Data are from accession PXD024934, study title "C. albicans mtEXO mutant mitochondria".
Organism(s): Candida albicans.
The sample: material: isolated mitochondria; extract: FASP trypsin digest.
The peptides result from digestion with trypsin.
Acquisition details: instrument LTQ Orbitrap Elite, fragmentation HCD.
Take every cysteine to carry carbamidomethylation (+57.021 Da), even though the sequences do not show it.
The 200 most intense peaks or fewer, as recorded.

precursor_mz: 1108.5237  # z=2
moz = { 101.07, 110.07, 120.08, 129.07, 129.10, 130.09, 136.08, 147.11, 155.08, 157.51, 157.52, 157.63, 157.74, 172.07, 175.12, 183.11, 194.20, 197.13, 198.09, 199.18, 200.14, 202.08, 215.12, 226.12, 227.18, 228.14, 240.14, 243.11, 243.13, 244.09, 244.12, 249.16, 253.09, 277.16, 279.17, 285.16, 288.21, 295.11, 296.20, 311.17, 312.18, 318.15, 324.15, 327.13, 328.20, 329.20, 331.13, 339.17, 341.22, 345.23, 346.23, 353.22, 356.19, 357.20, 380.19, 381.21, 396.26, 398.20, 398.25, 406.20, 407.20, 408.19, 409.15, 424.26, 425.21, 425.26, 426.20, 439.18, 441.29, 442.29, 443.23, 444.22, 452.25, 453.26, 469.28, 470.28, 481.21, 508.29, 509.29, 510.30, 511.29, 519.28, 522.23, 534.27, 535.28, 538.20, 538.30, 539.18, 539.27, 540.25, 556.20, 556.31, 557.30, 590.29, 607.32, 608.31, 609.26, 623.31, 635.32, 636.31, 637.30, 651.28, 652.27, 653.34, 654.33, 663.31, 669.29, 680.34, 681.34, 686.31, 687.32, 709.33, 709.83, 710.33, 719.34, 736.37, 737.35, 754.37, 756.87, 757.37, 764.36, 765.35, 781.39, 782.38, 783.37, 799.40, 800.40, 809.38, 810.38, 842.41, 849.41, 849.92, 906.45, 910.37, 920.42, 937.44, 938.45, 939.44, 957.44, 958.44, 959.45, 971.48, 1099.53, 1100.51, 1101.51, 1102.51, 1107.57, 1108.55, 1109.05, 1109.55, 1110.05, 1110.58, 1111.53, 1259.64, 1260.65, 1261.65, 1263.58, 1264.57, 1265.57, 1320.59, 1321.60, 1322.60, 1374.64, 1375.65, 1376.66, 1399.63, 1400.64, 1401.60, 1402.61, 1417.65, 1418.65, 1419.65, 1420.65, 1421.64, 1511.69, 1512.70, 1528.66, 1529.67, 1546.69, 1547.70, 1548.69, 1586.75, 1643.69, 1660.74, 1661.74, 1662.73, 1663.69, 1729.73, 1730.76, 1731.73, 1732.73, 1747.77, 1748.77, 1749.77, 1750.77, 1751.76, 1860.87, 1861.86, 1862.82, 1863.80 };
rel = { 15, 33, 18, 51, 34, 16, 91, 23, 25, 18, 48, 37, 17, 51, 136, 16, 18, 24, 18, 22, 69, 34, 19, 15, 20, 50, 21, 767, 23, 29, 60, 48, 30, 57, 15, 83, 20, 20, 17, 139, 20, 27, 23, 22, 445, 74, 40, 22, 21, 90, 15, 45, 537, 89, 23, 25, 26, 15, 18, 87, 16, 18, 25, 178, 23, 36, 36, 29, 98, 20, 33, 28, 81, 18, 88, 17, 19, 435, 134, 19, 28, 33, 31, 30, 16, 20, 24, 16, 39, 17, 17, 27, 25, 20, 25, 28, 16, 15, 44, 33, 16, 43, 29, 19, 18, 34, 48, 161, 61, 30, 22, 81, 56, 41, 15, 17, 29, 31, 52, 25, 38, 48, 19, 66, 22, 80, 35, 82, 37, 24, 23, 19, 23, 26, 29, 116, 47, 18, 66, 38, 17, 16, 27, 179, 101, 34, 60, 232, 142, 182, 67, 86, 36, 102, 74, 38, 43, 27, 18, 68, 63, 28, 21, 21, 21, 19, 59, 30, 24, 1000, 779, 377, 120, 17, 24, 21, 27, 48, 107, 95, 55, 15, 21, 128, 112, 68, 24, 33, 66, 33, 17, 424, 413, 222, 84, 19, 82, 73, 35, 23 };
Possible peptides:
1. AGNLISNEPGYYQEGDYGIR (confidence 99%)
PTMs: none; Formula: C97H142N26O34; Calculated mass: 2215.0182 Da; Matched intensity: 70%; Bonds covered: 17 of 19; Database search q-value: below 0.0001; Protein: Xaa-Pro aminopeptidase (CAALFM_C200360CA, A0A1D8PG26); Residues: 596-615; Organism: Candida albicans
Peak identities: 101.07 [a2]; 129.07 [b2]; 136.08 [Imm-Y]; 155.08 [internal-PG]; 172.07 [internal-GN]; 175.12 [y1]; 199.18 [internal-LI-CO]; 200.14 [internal-NL-CO]; 202.08 [internal-SN]; 215.12 [a3]; 227.18 [internal-LI]; 228.14 [internal-NL]; 243.11 [b3]; 244.09 [internal-NE]; 244.12 [b3 isotope]; 285.16 [internal-GNL]; 288.21 [y2]; 318.15 [internal-PGY]; 328.20 [y3-NH3]; 329.20 [y3-NH3 isotope]; 331.13 [internal-SNE]; 339.17 [b4-NH3]; 341.22 [internal-NLI]; 345.23 [y3]; 346.23 [y3 isotope]; 356.19 [b4]; 357.20 [b4 isotope]; 441.29 [a5]; 442.29 [a5 isotope]; 452.25 [b5-NH3]; 453.26 [b5-NH3 isotope]; 469.28 [b5]; 470.28 [b5 isotope]; 481.21 [internal-PGYY]; 508.29 [y4]; 509.29 [y4 isotope]; 510.30 [y4 2nd isotope]; 538.30 [b6-H2O]; 556.31 [b6]; 653.34 [b7-NH3]; 663.31 [y6-NH3]; 680.34 [y6]; 681.34 [y6 isotope]; 709.33 [y12 2+]; 709.83 [y12 2+ isotope]; 710.33 [y12 2+ 2nd isotope]; 781.39 [b8-H2O]; 782.38 [b8-NH3]; 783.37 [b8-NH3 isotope]; 799.40 [b8]; 800.40 [b8 isotope]; 809.38 [y7]; 810.38 [y7 isotope]; 920.42 [y8-NH3]; 937.44 [y8]; 938.45 [y8 isotope]; 1099.53 [precursor-H2O 2+]; 1100.51 [y9]; 1101.51 [y9 isotope]; 1102.51 [y9 2nd isotope]; 1263.58 [y10]; 1320.59 [y11]; 1321.60 [y11 isotope]; 1322.60 [y11 2nd isotope]; 1399.63 [y12-H2O]; 1417.65 [y12]; 1418.65 [y12 isotope]; 1419.65 [y12 2nd isotope]; 1420.65 [y12 3rd isotope]; 1529.67 [y13-NH3]; 1546.69 [y13]; 1547.70 [y13 isotope]; 1660.74 [y14]; 1661.74 [y14 isotope]; 1662.73 [y14 2nd isotope]; 1730.76 [y15-NH3]; 1747.77 [y15]; 1748.77 [y15 isotope]; 1749.77 [y15 2nd isotope]; 1750.77 [y15 3rd isotope]; 1860.87 [y16]; 1861.86 [y16 isotope]